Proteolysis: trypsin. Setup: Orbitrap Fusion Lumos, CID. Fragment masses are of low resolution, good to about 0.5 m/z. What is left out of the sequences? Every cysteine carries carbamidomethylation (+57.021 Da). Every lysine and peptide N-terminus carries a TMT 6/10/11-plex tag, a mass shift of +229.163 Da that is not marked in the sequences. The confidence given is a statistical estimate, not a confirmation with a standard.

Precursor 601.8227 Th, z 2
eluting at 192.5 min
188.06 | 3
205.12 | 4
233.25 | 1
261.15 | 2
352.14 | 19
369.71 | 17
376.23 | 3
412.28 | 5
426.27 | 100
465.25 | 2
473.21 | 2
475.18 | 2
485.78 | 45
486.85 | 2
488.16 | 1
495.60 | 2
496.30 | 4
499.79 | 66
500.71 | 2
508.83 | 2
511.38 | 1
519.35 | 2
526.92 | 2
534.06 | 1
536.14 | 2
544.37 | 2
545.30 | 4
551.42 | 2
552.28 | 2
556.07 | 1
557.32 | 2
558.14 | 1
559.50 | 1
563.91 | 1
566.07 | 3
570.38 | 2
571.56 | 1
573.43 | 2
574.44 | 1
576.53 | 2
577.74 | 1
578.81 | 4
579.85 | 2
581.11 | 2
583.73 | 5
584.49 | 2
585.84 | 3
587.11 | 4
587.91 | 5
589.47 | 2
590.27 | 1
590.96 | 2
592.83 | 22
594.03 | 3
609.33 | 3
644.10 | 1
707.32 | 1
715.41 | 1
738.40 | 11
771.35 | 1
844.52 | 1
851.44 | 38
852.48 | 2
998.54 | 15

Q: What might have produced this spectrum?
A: EHLELFW 0.99

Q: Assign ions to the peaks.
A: 205.12: y1, 352.14: y2, 465.25: y3, 496.30: b2, 609.33: b3, 738.40: b4, 369.71: b4++, 851.44: b5, 426.27: b5++, 998.54: b6, 499.79: b6++, 188.06: y1-NH3, 592.83: prec-H2O++, 852.48: b5 iso1

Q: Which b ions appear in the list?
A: b2, b3, b4, b5 and b6.